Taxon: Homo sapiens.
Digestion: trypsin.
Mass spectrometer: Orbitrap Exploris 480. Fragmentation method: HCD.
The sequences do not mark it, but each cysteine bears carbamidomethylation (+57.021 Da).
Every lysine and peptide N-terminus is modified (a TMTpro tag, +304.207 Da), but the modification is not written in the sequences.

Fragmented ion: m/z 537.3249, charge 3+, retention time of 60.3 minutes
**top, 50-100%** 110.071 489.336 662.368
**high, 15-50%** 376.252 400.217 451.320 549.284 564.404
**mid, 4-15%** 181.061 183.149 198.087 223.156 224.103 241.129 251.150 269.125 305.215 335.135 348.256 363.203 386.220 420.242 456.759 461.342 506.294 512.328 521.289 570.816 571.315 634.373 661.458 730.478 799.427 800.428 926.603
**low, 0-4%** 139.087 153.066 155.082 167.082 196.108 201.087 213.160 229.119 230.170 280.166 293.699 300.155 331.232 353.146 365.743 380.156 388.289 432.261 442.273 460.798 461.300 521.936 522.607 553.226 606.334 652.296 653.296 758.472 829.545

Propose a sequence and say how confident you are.
ALPPVS[Phospho]PLK
Match probability: 0.99

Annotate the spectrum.
305.215,whole tag
331.232,y(3)++
348.256,a(1)
365.743,y(4)-H3PO4++
376.252,b(1)
451.320,y(1)
461.342,a(2)
489.336,b(2)
512.328,y(7)-H3PO4++
564.404,y(2)
661.458,y(3)
730.478,y(4)-H3PO4
829.545,y(5)-H3PO4
926.603,y(6)-H3PO4